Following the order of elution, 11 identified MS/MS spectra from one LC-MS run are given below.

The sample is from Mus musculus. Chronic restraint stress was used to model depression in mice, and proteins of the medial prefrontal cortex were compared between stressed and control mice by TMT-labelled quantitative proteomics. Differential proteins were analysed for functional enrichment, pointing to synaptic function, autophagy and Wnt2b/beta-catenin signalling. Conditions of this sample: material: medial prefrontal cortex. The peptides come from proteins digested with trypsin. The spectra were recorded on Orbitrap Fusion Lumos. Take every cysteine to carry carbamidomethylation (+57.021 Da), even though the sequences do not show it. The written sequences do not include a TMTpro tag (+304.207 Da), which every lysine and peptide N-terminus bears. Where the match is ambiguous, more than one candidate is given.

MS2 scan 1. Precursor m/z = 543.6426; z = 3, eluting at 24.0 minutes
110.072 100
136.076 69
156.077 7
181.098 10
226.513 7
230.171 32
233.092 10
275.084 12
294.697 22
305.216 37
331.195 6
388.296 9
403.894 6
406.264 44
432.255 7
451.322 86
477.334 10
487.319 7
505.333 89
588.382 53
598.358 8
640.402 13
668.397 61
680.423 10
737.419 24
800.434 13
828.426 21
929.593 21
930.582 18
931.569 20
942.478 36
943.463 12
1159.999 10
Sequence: TVYCNVHK [99%]
Annotated peaks:
  110.072 immonium H
  136.076 immonium Y
  275.084 int. CN
  294.697 y2++
  305.216 tag ion
  406.264 b1
  451.322 y1
  477.334 a2
  487.319 b2-H2O
  505.333 b2
  588.382 y2
  640.402 a3
  668.397 b3
  800.434 a4
  828.426 b4
  942.478 b5

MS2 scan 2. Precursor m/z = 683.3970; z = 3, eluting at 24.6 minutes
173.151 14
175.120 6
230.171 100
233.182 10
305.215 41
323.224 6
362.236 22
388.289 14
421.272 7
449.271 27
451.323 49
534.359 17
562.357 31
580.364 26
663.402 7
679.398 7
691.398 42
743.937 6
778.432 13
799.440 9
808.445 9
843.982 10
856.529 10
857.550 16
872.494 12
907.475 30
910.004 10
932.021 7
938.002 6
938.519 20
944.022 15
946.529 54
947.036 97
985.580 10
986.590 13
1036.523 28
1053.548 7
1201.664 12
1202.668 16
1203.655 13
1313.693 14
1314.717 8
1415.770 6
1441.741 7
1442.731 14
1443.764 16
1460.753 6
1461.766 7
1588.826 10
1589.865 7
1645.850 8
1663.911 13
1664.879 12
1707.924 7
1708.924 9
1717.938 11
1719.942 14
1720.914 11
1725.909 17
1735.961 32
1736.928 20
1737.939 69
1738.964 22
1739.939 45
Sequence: GSIESEEKEK [99%]
Annotated peaks:
  305.215 tag ion
  362.236 b1
  421.272 a2
  449.271 b2
  451.323 y1
  534.359 a3
  562.357 b3
  580.364 y2
  663.402 a4
  679.398 y6++
  691.398 b4
  778.432 b5
  799.440 b9++
  843.982 y9++
  907.475 b6
  1036.523 b7

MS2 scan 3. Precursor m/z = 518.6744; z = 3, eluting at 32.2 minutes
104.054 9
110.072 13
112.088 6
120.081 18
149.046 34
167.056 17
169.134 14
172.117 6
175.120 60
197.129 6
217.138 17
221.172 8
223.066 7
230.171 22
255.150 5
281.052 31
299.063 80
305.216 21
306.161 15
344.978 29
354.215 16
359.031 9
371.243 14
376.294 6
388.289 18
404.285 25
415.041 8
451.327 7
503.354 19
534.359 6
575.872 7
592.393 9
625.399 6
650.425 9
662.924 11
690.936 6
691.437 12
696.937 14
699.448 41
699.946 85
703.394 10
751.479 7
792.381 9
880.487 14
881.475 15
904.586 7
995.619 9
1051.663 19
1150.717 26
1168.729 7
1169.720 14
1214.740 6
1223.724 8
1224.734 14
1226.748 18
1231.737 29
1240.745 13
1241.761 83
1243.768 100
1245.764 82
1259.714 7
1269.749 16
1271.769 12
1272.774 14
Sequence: VVFTKPVR [99%]
Annotated peaks:
  112.088 immonium R-NH3
  120.081 immonium F
  175.120 y1
  305.216 tag ion
  354.215 y3-NH3
  371.243 y3
  376.294 a1
  404.285 b1
  503.354 b2
  575.872 y7++
  592.393 b5++
  650.425 b3
  751.479 b4
  904.586 y5
  1051.663 y6
  1150.717 y7

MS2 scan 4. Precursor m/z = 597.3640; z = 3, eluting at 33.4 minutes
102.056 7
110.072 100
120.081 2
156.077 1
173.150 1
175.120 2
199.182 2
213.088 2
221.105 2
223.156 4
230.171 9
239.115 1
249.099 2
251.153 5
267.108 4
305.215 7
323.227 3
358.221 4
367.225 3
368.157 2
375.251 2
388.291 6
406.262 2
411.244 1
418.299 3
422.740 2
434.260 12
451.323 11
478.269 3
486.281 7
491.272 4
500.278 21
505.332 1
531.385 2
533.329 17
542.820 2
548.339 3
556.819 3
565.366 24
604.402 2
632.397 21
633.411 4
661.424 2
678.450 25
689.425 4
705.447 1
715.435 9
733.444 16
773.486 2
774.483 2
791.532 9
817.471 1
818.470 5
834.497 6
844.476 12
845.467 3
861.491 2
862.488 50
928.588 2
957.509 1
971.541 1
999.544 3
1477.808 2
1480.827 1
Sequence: EVVTEHLINK [99%]
Annotated peaks:
  102.056 immonium E
  110.072 immonium H
  223.156 int. HL-CO
  239.115 int. EH-CO
  249.099 int. EH-H2O
  251.153 int. HL
  267.108 int. EH
  305.215 tag ion
  368.157 int. TEH
  406.262 a1
  434.260 b1
  451.323 y1
  491.272 b6-H2O++
  500.278 b6++
  505.332 a2
  533.329 b2
  548.339 y2-NH3
  556.819 b7++
  565.366 y2
  604.402 a3
  632.397 b3
  661.424 y3-NH3
  678.450 y3
  705.447 a4
  715.435 b4-H2O
  733.444 b4
  791.532 y4
  834.497 a5
  844.476 b5-H2O
  862.488 b5
  928.588 y5
  999.544 b6

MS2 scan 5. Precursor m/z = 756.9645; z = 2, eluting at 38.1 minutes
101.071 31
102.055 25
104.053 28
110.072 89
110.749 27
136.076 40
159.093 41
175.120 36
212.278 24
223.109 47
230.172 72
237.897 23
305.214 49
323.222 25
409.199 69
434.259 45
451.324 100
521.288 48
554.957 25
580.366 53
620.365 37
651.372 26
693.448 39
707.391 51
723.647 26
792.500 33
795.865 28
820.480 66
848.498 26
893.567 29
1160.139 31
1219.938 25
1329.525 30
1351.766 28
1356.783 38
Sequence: ESVSLLEK [99%]
Annotated peaks:
  102.055 immonium E
  305.214 tag ion
  434.259 b1
  451.324 y1
  521.288 b2
  580.366 y2
  620.365 b3
  693.448 y3
  707.391 b4
  820.480 b5
  893.567 y5

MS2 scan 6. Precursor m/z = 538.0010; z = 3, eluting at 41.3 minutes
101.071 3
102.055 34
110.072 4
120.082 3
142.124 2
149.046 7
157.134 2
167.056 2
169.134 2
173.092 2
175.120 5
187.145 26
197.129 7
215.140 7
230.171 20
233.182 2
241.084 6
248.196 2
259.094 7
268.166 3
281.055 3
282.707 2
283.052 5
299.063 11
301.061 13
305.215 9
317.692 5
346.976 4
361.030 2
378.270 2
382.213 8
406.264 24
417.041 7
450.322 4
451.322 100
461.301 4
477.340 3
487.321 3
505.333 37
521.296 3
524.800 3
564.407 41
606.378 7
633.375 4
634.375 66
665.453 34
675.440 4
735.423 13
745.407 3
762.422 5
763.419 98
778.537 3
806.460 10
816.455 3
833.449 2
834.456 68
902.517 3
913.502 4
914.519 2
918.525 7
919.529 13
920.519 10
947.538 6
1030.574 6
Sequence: TVEEALTIK [99%]
Annotated peaks:
  102.055 immonium E
  187.145 int. LT-CO
  197.129 int. LT-H2O
  215.140 int. LT
  241.084 int. EE-H2O
  259.094 int. EE
  282.707 y2++
  305.215 tag ion
  378.270 a1
  406.264 b1
  451.322 y1
  477.340 a2
  487.321 b2-H2O
  505.333 b2
  564.407 y2
  606.378 a3
  634.375 b3
  665.453 y3
  735.423 a4
  745.407 b4-H2O
  763.419 b4
  778.537 y4
  806.460 a5
  834.456 b5
  947.538 b6
  1030.574 b7-H2O

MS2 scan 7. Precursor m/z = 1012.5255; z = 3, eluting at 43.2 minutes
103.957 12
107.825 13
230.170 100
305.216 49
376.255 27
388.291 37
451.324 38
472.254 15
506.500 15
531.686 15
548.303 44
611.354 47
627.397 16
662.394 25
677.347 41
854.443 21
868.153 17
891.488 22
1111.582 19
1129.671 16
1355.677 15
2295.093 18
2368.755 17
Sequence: AGDELTKIEDEDEQGWCK [90%]
Annotated peaks:
  305.216 tag ion
  376.255 b1
  451.324 y1
  548.303 b3
  611.354 y2
  662.394 b7++
  677.347 b4
  854.443 y4
  891.488 b6

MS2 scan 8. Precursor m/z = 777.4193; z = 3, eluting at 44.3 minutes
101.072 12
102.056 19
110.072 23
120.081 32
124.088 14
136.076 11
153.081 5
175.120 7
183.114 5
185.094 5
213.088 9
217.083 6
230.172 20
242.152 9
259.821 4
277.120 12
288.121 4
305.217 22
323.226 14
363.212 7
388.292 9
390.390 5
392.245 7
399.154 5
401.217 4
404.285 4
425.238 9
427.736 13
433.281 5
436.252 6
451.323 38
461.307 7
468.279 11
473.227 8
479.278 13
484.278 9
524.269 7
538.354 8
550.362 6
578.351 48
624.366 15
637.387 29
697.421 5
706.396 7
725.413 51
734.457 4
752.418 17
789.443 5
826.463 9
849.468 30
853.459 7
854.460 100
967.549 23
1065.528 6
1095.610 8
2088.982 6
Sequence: SSVFELQVADTPDGEK [99%]
Annotated peaks:
  101.072 immonium Q
  102.056 immonium E
  120.081 immonium F
  185.094 int. PD-CO
  213.088 int. PD
  217.083 int. DT
  242.152 int. LQ
  277.120 int. FE
  288.121 int. ADT
  305.217 tag ion
  392.245 b1
  399.154 int. PDGE
  425.238 y5++
  451.323 y1
  479.278 b2
  524.269 y7-H2O++
  550.362 a3
  578.351 b3
  637.387 y3
  697.421 a4
  725.413 b4
  752.418 y4
  826.463 a5
  849.468 y5
  854.460 b5
  967.549 b6
  1065.528 y7
  1095.610 b7

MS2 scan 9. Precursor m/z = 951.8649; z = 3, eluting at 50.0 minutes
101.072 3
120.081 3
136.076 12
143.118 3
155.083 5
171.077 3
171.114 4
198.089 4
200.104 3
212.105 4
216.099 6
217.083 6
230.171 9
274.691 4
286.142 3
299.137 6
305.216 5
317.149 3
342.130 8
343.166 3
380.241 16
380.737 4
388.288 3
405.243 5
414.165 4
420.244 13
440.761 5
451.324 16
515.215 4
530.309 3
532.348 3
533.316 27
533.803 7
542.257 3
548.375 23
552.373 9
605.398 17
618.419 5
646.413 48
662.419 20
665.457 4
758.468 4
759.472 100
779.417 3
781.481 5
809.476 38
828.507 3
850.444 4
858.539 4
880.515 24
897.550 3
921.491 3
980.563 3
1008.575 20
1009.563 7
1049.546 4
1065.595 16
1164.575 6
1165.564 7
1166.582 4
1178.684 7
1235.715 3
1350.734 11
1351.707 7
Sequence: DLLYAQGLGDITDTNTVPGGPK [90%]
Annotated peaks:
  101.072 immonium Q
  136.076 immonium Y
  143.118 int. GL-CO
  155.083 int. PG
  171.114 int. GL
  198.089 int. TN-H2O
  200.104 int. AQ
  212.105 int. PGG
  216.099 int. TN
  217.083 int. TD
  274.691 y2++
  286.142 int. LGD
  299.137 int. TNT-H2O
  305.216 tag ion
  317.149 int. TNT
  343.166 int. GLGD
  380.241 y5++
  420.244 b1
  451.324 y1
  548.375 y2
  605.398 y3
  618.419 a3
  646.413 b3
  662.419 y4
  759.472 y5
  781.481 a4
  809.476 b4
  858.539 y6
  880.515 b5
  1008.575 b6
  1065.595 b7
  1178.684 b8
  1235.715 b9
  1350.734 b10
Apparently also in the isolation window: NISCAAQDPEDLSTFAYITK/3 at m/z 951.50, with b2 532.348, y2 552.373, y3 665.457, b5 850.444, b7 1049.546, b8 1164.575

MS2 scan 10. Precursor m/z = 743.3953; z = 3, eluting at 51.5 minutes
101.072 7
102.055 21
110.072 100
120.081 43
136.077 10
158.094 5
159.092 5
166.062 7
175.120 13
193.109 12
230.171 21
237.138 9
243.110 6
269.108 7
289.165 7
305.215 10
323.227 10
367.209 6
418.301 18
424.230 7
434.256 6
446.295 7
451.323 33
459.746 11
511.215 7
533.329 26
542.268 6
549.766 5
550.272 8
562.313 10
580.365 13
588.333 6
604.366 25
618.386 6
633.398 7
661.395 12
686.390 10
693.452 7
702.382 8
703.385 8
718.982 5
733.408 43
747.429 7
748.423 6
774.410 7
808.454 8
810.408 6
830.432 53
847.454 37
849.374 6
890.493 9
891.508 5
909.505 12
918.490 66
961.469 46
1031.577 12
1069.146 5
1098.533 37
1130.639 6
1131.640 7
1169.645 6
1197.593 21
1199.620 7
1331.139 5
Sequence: LDAENAIVHMGGQWLGGR [99%]
Annotated peaks:
  101.072 immonium Q
  102.055 immonium E
  110.072 immonium H
  158.094 y1-NH3
  159.092 immonium W
  175.120 y1
  237.138 int. VH
  243.110 int. GGQ
  269.108 int. HM
  289.165 y3
  305.215 tag ion
  418.301 b1
  533.329 b2
  549.766 y10++
  588.333 y5
  604.366 b3
  733.408 b4
  830.432 y8
  847.454 b5
  890.493 a6
  918.490 b6
  961.469 y9
  1031.577 b7
  1098.533 y10
  1130.639 b8
  1131.640 b8 isotope
  1197.593 y11

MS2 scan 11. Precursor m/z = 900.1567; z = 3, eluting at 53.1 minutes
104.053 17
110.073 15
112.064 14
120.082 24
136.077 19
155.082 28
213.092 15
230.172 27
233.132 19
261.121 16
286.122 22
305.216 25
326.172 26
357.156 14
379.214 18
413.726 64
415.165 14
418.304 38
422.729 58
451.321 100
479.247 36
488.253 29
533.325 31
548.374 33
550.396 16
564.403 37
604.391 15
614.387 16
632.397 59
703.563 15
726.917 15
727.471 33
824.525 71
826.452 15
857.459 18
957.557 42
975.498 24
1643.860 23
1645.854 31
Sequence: HSVESMITTLDPGMAPYIK [90%]
Annotated peaks:
  104.053 immonium M
  110.073 immonium H
  136.077 immonium Y
  155.082 int. PG
  286.122 int. PGM
  305.216 tag ion
  326.172 int. LDP
  379.214 b4++
  413.726 b5-H2O++
  422.729 b5++
  451.321 y1
  479.247 b6-H2O++
  488.253 b6++
  564.403 y2
  727.471 y3
  824.525 y4
  826.452 b5-H2O
  975.498 b6